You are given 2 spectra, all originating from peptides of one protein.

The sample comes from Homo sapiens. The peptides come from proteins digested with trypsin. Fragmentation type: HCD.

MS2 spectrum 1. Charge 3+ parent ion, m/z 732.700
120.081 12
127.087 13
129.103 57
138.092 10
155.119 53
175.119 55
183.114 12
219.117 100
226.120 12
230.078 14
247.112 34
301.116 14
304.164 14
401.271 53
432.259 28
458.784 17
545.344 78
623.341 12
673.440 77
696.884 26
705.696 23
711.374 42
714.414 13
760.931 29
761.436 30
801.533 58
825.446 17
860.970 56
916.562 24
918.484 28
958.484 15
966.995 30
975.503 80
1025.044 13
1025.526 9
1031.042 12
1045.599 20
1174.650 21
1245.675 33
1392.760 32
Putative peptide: M(ox)VNDAEKFAEEDKKLKER (prob. 90%)
Peaks accounted for: 175.119 y1+ | 304.164 y2+ | 432.259 y3+ | 545.344 y4+ | 673.440 y5+ | 801.533 y6+ | 401.271 y6++ | 916.562 y7+ | 458.784 y7++ | 1045.599 y8+ | 1174.650 y9+ | 1245.675 y10+ | 623.341 y10++ | 1392.760 y11+ | 696.884 y11++ | 760.931 y12++ | 825.446 y13++ | 860.970 y14++ | 918.484 y15++ | 975.503 y16++ | 1025.044 y17++ | 247.112 b2+ | 966.995 y16-NH3++ | 183.114 b2-CH4SO+ | 219.117 a2+ | 711.374 p-CH4SO+++ | 230.078 internal ND | 301.116 internal NDA | 120.081 immonium F | 761.436 y12++ iso1

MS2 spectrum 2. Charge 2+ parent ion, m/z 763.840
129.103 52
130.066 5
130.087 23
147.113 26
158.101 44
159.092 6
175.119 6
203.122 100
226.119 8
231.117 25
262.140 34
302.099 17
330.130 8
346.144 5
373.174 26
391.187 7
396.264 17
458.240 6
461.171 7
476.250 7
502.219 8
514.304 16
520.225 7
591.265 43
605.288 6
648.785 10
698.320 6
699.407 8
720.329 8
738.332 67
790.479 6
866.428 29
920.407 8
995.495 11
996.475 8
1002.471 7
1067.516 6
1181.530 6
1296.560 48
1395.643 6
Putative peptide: MVN(deam)DAEKFAEEDK (prob. 99%)
Peaks accounted for: 147.113 y1+ | 262.140 y2+ | 391.187 y3+ | 520.225 y4+ | 591.265 y5+ | 738.332 y6+ | 866.428 y7+ | 1181.530 y10+ | 1296.560 y11+ | 648.785 y11++ | 1395.643 y12+ | 698.320 y12++ | 231.117 b2+ | 346.144 b3+ | 461.171 b4+ | 129.103 y1-H2O+ | 130.087 y1-NH3+ | 373.174 y3-H2O+ | 502.219 y4-H2O+ | 720.329 y6-H2O+ | 203.122 a2+ | 302.099 internal N(deam)DA | 330.130 internal VN(deam)D | 476.250 internal AEKF

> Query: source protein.
Endoplasmic reticulum chaperone BiP (HSPA5, P11021).

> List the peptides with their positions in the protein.
MVNDAEKFAEEDK (541-553), MVNDAEKFAEEDKKLKER (541-558).

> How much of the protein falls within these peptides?
18 of 654 amino acid residues (3%).